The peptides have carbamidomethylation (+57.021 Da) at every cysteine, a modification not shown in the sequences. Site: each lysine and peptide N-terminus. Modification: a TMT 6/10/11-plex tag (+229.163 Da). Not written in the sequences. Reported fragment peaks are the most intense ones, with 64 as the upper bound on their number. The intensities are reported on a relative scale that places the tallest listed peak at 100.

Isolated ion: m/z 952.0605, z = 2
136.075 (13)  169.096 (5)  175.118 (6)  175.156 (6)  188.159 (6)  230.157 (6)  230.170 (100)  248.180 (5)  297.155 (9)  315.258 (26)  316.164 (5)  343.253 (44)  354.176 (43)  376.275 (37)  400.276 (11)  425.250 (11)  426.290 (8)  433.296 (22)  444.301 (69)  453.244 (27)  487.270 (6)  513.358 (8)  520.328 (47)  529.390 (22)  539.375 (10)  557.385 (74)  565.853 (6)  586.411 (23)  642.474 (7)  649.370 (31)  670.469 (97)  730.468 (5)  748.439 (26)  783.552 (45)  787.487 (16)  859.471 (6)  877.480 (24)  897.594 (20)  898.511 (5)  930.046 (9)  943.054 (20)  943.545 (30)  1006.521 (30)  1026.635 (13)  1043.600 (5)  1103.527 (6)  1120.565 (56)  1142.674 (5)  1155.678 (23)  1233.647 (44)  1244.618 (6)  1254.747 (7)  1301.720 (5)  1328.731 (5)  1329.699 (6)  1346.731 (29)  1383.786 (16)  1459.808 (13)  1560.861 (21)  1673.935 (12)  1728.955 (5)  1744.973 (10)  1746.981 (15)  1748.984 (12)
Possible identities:
- LTILLNEEVESGK [very strong]
Mods: only the fixed ones | Calculated monoisotopic mass: 1902.1079 Da | Precursor error: -0.8 ppm | Explained intensity: 77% | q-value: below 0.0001 | From protein: Platelet endothelial cell adhesion molecule (PECAM1, A0ABI7ZV61) | Precursor neutral mass: 1902.106 Da
Peaks accounted for:
- y1, 376.275
- y2, 433.296
- y3, 520.328
- y4, 649.370
- y5, 748.439
- y6, 877.480
- y7, 1006.521
- y8, 1120.565
- y9, 1233.647
- y10, 1346.731
- y11, 1459.808
- y12, 1560.861
- b1, 343.253
- b2, 444.301
- b3, 557.385
- b4, 670.469
- b5, 783.552
- b6, 897.594
- b7, 1026.635
- b8, 1155.678
- b9, 1254.747
- b10, 1383.786
- y6-H2O, 859.471
- y10-H2O, 1328.731
- y10-NH3, 1329.699
- b2-H2O, 426.290
- b3-H2O, 539.375
- a1, 315.258
- a3, 529.390
- a4, 642.474
- precursor-H2O^2, 943.054
- precursor-NH3^2, 943.545
- intact tag, 230.170

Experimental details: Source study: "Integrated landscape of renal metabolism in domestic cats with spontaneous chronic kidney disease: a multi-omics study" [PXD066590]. The sample material stems from Felis catus. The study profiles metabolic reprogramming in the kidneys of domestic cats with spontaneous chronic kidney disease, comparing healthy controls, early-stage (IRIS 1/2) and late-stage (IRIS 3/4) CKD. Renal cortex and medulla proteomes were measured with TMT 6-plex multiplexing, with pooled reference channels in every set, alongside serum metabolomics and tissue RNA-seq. The sample: material: kidney cortex. Peptides were generated by digestion with trypsin. Data were collected on Orbitrap Fusion Lumos.